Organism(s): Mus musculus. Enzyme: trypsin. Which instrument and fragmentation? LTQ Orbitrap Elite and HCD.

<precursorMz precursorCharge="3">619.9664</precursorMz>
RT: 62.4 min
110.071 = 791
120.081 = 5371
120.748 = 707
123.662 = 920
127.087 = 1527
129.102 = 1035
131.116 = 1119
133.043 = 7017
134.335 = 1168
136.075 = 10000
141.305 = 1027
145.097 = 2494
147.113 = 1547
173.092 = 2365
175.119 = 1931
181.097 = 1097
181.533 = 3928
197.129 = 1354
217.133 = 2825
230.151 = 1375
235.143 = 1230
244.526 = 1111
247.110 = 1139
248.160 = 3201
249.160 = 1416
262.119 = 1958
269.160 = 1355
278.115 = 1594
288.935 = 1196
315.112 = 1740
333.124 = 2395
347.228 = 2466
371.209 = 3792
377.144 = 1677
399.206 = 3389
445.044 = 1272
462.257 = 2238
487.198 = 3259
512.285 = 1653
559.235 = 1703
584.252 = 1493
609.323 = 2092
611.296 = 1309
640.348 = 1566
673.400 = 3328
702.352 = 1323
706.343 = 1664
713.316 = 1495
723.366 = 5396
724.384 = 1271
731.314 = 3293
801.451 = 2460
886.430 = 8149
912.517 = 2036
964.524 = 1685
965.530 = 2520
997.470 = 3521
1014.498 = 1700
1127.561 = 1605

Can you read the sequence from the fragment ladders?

The precursor m/z of 619.9664 at charge 3+ translates to a neutral mass of 1856.877 Da.

y series, read from the C-terminus, beginning at water plus a proton (19.018):
y1 147.113: +128.095 = K
y2 248.160: +101.047 = T
y3 347.228: +99.068 = V
y4 462.257: +115.029 = D
y5 609.323: +147.066 = F
y6 723.366: +114.043 = N
y7 886.430: +163.064 = Y
y8 1014.498: +128.068 = Q
Interval from the last y ion to the full peptide (MH+): 843.39 = an unresolved gap

Reading from the N-terminal end, the b series starts at a proton (1.007):
b2 173.092: +172.085 = a gap that may be A + T (this step gives no order)
b3 333.124: +160.032 = C(+57.02)
b5 487.198: +154.074 = a gap that may be G + P (this step gives no order)
b6 584.252: +97.054 = P
b7 731.314: +147.062 = F

b 731.314 plus y 1014.498 differs from the neutral mass plus two protons by 113.08 = L/I

Reading, N- to C-terminus: (172.085 Da)C(cam)(154.074 Da)PFLQYNFDVTK (unresolved stretches are given as masses). L stands for leucine or isoleucine, which have the same mass.

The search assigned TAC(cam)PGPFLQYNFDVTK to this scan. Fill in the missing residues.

TA accounts for the 172.085 gap (calc. 172.085).
PG accounts for the 154.074 gap (calc. 154.074).
Calculated mass 1856.877 Da; observed 1856.877 Da.

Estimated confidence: 0.99
Peak annotations:
120.081,Imm-F
129.102,y1-18
133.043,Imm-C(cam)
136.075,Imm-Y
145.097,a2
147.113,y1
173.092,b2
230.151,y2-18
248.160,y2
262.119,internal-NF
278.115,internal-YN
315.112,b3-18
333.124,b3
347.228,y3
377.144,internal-NFD
462.257,y4
487.198,b5
512.285,internal-PGPFL
584.252,b6
609.323,y5
640.348,internal-PGPFLQ
706.343,y6-17
713.316,b7-18
723.366,y6
731.314,b7
886.430,y7
997.470,y8-17
1014.498,y8
1127.561,y9